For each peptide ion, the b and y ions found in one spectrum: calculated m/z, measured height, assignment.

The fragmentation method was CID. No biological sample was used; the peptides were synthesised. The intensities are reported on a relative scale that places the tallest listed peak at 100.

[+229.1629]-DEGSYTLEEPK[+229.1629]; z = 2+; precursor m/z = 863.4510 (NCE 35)
345.20 / 14 [b1]
376.28 / 26 [y1]
473.33 / 100 [y2]
474.24 / 31 [b2]
531.26 / 7 [b3]
598.32 / 1 [y8++]
602.37 / 19 [y3]
618.29 / 14 [b4]
691.36 / 5 [y10++]
731.41 / 25 [y4]
781.36 / 21 [b5]
844.50 / 17 [y5]
882.40 / 13 [b6]
945.55 / 17 [y6]
995.49 / 18 [b7]
1108.61 / 9 [y7]
1124.53 / 44 [b8]
1195.64 / 5 [y8]
1252.66 / 23 [y9]
1253.57 / 91 [b9]
1350.63 / 8 [b10]
1381.70 / 9 [y10]

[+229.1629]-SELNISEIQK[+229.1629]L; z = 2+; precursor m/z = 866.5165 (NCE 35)
317.20 / 9 [b1]
446.24 / 43 [b2]
489.36 / 29 [y2]
559.33 / 28 [b3]
617.42 / 36 [y3]
673.37 / 78 [b4]
708.42 / 2 [y10++]
730.50 / 48 [y4]
786.46 / 79 [b5]
800.97 / 79 [b10++]
859.55 / 6 [y5]
873.49 / 16 [b6]
946.58 / 100 [y6]
1002.53 / 51 [b7]
1059.66 / 32 [y7]
1115.61 / 35 [b8]
1173.70 / 44 [y8]
1243.67 / 27 [b9]
1286.79 / 32 [y9]
1415.83 / 11 [y10]

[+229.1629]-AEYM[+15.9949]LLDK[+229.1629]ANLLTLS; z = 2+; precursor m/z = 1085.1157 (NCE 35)
430.25 / 8 [b2]
593.31 / 6 [b3]
719.90 / 6 [b8++]
740.35 / 6 [b4]
755.42 / 11 [b9++]
788.96 / 6 [y12++]
812.44 / 17 [b10++]
853.43 / 6 [b5]
868.99 / 58 [b11++]
870.49 / 6 [y13++]
925.53 / 100 [b12++]
935.02 / 42 [y14++]
966.52 / 50 [b6]
976.05 / 75 [b13++]
1032.59 / 47 [b14++]
1088.69 / 6 [y8]
1203.71 / 8 [y9]
1316.80 / 6 [y10]
1429.88 / 3 [y11]
1509.84 / 6 [b9]

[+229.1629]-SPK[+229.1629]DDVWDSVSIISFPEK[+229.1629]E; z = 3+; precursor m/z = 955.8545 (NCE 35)
317.20 / 1 [b1]
366.21 / 2 [y4++]
386.26 / 4 [b3++]
443.77 / 14 [b4++]
501.29 / 22 [b5++]
505.32 / 9 [y2]
550.82 / 4 [b6++]
634.36 / 2 [y3]
639.86 / 7 [y9++]
643.86 / 3 [b7++]
701.37 / 80 [b8++]
731.41 / 100 [y4]
732.91 / 7 [y11++]
744.89 / 24 [b9++]
771.51 / 4 [b3]
794.42 / 38 [b10++]
837.94 / 62 [b11++]
878.48 / 33 [y5]
883.46 / 1 [y13++]
886.54 / 32 [b4]
894.48 / 29 [b12++]
965.51 / 42 [y6]
994.54 / 36 [b14++]
1001.57 / 7 [b5]
1068.07 / 13 [b15++]
1078.60 / 42 [y7]
1100.64 / 2 [b6]
1116.60 / 4 [b16++]
1181.12 / 3 [b17++]
1191.68 / 8 [y8]
1275.18 / 5 [y18++]
1278.71 / 19 [y9]
1286.71 / 1 [b7]
1377.78 / 2 [y10]
1401.74 / 2 [b8]
1464.81 / 9 [y11]
1579.84 / 1 [y12]
1587.84 / 1 [b10]
1864.99 / 2 [y14]
1980.02 / 1 [y15]

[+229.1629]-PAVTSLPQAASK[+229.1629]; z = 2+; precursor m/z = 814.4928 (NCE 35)
376.28 / 8 [y1]
398.26 / 19 [b2]
463.31 / 13 [y2]
497.33 / 25 [b3]
534.34 / 10 [y3]
598.38 / 15 [b4]
605.38 / 9 [y4]
685.41 / 31 [b5]
733.44 / 3 [y5]
798.49 / 43 [b6]
830.49 / 100 [y6]
943.58 / 13 [y7]
1023.60 / 5 [b8]
1030.61 / 19 [y8]
1094.64 / 5 [b9]
1131.66 / 38 [y9]
1165.68 / 6 [b10]
1230.73 / 9 [y10]
1252.71 / 4 [b11]
1301.76 / 3 [y11]

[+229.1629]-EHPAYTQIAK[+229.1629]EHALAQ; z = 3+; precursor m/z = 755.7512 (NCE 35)
248.64 / 3 [b2++]
332.68 / 6 [b4++]
359.21 / 6 [b1]
414.22 / 9 [b5++]
464.74 / 9 [b6++]
496.27 / 27 [b2]
513.30 / 3 [y7++]
528.77 / 24 [b7++]
539.29 / 9 [y5]
548.82 / 6 [y8++]
585.31 / 27 [b8++]
605.36 / 6 [y9++]
620.83 / 15 [b9++]
664.36 / 15 [b4]
668.34 / 18 [y6]
669.39 / 6 [y10++]
719.91 / 12 [y11++]
799.46 / 64 [b10++]
801.45 / 3 [y12++]
827.42 / 9 [b5]
863.98 / 100 [b11++]
885.49 / 18 [y14++]
932.51 / 39 [b12++]
954.02 / 9 [y15++]
968.03 / 9 [b13++]
1024.57 / 6 [b14++]
1025.59 / 9 [y7]
1056.53 / 15 [b7]
1060.09 / 6 [b15++]
1096.63 / 12 [y8]
1169.62 / 3 [b8]
1209.72 / 6 [y9]
1240.65 / 3 [b9]

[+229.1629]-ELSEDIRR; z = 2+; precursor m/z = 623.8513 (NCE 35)
175.12 / 5 [y1]
331.22 / 5 [y2]
344.69 / 1 [y5++]
359.21 / 14 [b1]
444.30 / 42 [y3]
472.30 / 8 [b2]
536.80 / 20 [b7++]
559.33 / 28 [y4]
688.37 / 24 [y5]
775.41 / 3 [y6]
803.40 / 100 [b5]
888.49 / 11 [y7]
916.48 / 5 [b6]
1072.58 / 82 [b7]

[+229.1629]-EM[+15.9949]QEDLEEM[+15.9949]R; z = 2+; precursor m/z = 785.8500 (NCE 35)
693.32 / 100 [y5]
878.38 / 100 [b5]
1120.50 / 25 [b7]
1249.55 / 50 [b8]

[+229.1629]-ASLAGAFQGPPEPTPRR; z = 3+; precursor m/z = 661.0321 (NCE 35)
214.64 / 5 [y3++]
301.21 / 9 [b1]
313.69 / 50 [y5++]
388.24 / 9 [b2]
426.74 / 9 [y7++]
428.27 / 9 [y3]
475.26 / 45 [y8++]
501.32 / 14 [b3]
503.78 / 55 [y9++]
529.32 / 14 [y4]
567.80 / 5 [y10++]
572.36 / 23 [b4]
626.37 / 32 [y5]
629.38 / 41 [b5]
641.34 / 9 [y11++]
676.86 / 5 [y12++]
700.42 / 86 [b6]
705.37 / 5 [y13++]
740.89 / 9 [y14++]
797.43 / 14 [y15++]
840.94 / 45 [y16++]
847.49 / 41 [b7]
852.47 / 14 [y7]
903.99 / 100 [b16++]
949.52 / 9 [y8]
975.55 / 36 [b8]
1006.54 / 14 [y9]
1032.57 / 50 [b9]
1355.72 / 36 [b12]

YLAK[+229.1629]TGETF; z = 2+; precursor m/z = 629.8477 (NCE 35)
267.13 / 23 [y2]
277.15 / 10 [b2]
348.19 / 7 [b3]
396.18 / 3 [y3]
403.75 / 2 [b5++]
432.26 / 4 [b6++]
453.20 / 3 [y4]
456.26 / 3 [y6++]
491.77 / 39 [y7++]
496.78 / 43 [b7++]
547.31 / 100 [b8++]
548.32 / 30 [y8++]
554.25 / 23 [y5]
705.45 / 38 [b4]
806.50 / 20 [b5]
863.52 / 10 [b6]
911.50 / 17 [y6]
982.54 / 25 [y7]
992.56 / 46 [b7]
1093.61 / 2 [b8]

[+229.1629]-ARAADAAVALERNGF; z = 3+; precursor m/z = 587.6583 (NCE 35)
229.16 / 4 [b2++]
264.68 / 2 [b3++]
300.19 / 3 [b4++]
301.21 / 1 [b1]
357.71 / 100 [b5++]
393.23 / 10 [b6++]
428.75 / 26 [b7++]
478.28 / 19 [b8++]
493.25 / 9 [y4]
513.80 / 29 [b9++]
570.34 / 8 [b10++]
599.38 / 1 [b4]
622.29 / 11 [y5]
634.86 / 15 [b11++]
712.91 / 2 [b12++]
714.41 / 3 [b5]
735.38 / 18 [y6]
769.93 / 4 [b13++]
785.45 / 3 [b6]
798.44 / 3 [b14++]
806.42 / 28 [y7]
856.48 / 10 [b7]
905.48 / 6 [y8]
955.55 / 3 [b8]
976.52 / 4 [y9]
1026.59 / 3 [b9]
1047.56 / 30 [y10]

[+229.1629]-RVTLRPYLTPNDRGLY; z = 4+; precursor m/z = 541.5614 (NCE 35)
182.08 / 11 [y1]
193.64 / 5 [b1++]
285.86 / 5 [b5+++]
293.70 / 2 [b3++]
295.17 / 3 [y2]
312.16 / 2 [y5++]
350.24 / 2 [b4++]
352.19 / 2 [y3]
372.57 / 15 [b7+++]
386.27 / 5 [b1]
410.26 / 17 [b8+++]
417.71 / 57 [y7++]
428.29 / 22 [b5++]
443.94 / 77 [b9+++]
468.23 / 38 [y8++]
476.82 / 12 [b6++]
485.34 / 15 [b2]
508.29 / 49 [y4]
514.31 / 34 [b11+++]
526.62 / 23 [y13+++]
552.65 / 58 [b12+++]
558.35 / 17 [b7++]
593.32 / 11 [y15+++]
604.69 / 11 [b13+++]
606.31 / 62 [y10++]
614.89 / 23 [b8++]
623.31 / 28 [y5]
661.39 / 45 [b15+++]
665.41 / 57 [b9++]
699.47 / 2 [b4]
732.88 / 2 [y12++]
737.36 / 35 [y6]
770.96 / 11 [b11++]
789.43 / 3 [y13++]
828.48 / 12 [b12++]
834.41 / 100 [y7]
839.95 / 5 [y14++]
889.48 / 11 [y15++]
935.46 / 11 [y8]
1048.54 / 3 [y9]

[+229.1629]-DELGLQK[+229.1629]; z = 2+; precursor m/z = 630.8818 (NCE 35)
345.20 / 61 [b1]
376.28 / 48 [y1]
458.79 / 1 [y6++]
474.24 / 93 [b2]
504.33 / 45 [y2]
587.32 / 59 [b3]
644.35 / 38 [b4]
674.44 / 100 [y4]
757.43 / 46 [b5]
787.52 / 76 [y5]
885.49 / 43 [b6]
916.57 / 48 [y6]